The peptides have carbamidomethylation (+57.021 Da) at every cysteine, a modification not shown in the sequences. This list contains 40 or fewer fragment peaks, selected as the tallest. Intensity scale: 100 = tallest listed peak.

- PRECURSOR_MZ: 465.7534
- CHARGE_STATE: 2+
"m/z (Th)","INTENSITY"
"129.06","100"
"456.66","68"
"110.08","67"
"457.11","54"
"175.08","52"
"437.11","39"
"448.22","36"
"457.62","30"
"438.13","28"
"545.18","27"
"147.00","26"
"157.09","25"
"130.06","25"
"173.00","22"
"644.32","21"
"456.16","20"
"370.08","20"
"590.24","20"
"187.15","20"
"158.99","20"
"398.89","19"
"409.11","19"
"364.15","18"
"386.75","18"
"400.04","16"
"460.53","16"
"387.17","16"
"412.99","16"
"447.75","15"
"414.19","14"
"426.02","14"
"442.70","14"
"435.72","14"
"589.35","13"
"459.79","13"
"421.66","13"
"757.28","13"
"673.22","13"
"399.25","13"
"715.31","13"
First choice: KEAAANAQK (prob. 45%) / KEQVAEAR (prob. 10%) / none of these (prob. 45%)
The evidence is split between these peptides.
Fragment assignments (first sequence): 147.00 -> y1 +K | 673.22 -> y7 | 129.06 -> y1-H2O | 456.66 -> prec-H2O 2+

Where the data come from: The sample under study is from Homo sapiens. Pilot clinical proteomics study testing whether proteins measured in residual ThinPrep cervical cytology samples (notably MCM3 and EVPL) can discriminate women with no lesion (NILM), ASC-US and low-grade lesion or worse (≥LSIL). These runs are the label-free DDA shotgun analyses of individual patient ThinPrep samples, measured in monthly batches on two Orbitrap instruments; targeted PRM was used for quantification. Conditions of this sample: material: cervical cytology cells (ThinPrep liquid-based sample); method: Orbitrap Fusion Lumos, DDA. Proteolysis: trypsin. Fragment m/z values are accurate only to about 0.5.